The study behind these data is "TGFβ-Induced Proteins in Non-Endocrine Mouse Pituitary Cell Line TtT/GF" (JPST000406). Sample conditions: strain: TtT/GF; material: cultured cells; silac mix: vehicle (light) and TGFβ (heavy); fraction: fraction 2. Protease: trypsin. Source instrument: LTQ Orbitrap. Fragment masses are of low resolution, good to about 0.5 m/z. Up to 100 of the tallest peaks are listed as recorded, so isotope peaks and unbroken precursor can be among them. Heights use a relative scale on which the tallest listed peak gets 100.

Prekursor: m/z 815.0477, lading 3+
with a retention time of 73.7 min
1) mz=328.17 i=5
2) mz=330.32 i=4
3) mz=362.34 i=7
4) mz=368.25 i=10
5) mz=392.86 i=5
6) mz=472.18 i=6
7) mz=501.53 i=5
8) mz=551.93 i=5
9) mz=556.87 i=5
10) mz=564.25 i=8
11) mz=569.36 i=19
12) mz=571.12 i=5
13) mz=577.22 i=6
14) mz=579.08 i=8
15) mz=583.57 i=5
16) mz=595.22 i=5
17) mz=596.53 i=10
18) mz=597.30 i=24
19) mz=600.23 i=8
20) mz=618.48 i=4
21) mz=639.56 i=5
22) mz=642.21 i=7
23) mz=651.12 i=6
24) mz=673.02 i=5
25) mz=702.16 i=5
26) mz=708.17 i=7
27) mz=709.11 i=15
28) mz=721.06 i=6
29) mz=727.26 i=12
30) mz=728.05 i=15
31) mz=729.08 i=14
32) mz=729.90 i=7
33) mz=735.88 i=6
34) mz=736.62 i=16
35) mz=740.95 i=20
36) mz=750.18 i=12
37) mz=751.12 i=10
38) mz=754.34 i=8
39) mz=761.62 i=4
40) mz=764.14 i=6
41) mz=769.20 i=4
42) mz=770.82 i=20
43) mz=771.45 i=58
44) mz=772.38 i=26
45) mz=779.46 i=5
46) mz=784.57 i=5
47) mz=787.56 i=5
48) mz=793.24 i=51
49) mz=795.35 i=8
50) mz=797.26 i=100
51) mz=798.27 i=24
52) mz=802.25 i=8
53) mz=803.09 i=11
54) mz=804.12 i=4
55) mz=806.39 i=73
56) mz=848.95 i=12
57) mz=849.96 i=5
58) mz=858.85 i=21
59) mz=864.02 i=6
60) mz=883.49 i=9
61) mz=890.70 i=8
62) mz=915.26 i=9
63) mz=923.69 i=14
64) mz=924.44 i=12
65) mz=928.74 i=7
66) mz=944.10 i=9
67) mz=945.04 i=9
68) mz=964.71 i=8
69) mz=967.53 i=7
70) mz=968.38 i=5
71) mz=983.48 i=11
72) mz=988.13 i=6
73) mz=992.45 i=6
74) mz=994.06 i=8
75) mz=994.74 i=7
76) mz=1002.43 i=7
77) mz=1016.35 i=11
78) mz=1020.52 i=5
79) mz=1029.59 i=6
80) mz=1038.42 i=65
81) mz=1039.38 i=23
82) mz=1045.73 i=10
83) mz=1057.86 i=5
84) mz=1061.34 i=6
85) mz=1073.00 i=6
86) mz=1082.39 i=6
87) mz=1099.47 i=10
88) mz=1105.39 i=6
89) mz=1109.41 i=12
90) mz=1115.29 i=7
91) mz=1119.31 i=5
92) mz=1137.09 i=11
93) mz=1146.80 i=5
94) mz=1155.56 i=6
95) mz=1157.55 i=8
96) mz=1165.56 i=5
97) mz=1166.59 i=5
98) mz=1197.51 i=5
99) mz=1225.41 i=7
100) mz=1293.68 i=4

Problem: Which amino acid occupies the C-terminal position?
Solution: Lysine, written K.

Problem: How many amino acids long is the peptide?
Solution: Residue count: 21.

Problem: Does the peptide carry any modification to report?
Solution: Yes. Mods: a heavy SILAC label on K21.

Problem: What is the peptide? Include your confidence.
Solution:
* ILQDYVEHQVDDEMMSAASQK[Label:13C(6)] (prob. 98%)

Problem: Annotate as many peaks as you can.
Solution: y3 = 368.25 | y6 = 597.30 | y20 2+ = 1165.56 | b13 2+ = 793.24 | b14 2+ = 858.85 | b16 2+ = 967.53 | b18 2+ = 1038.42 | y20-H2O 3+ = 771.45 | b20-H2O 2+ = 1137.09 | y19 2+ or b9-NH3 = 1109.41

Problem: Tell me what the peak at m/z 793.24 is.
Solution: The peak at m/z 793.24 is the ion b13 2+, which here means the first 13 residues (ILQDYVEHQVDDE), charge 2+.

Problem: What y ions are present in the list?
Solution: y3, y6 and y20.

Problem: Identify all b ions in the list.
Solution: b13, b14, b16 and b18.

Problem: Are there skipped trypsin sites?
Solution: Zero missed sites.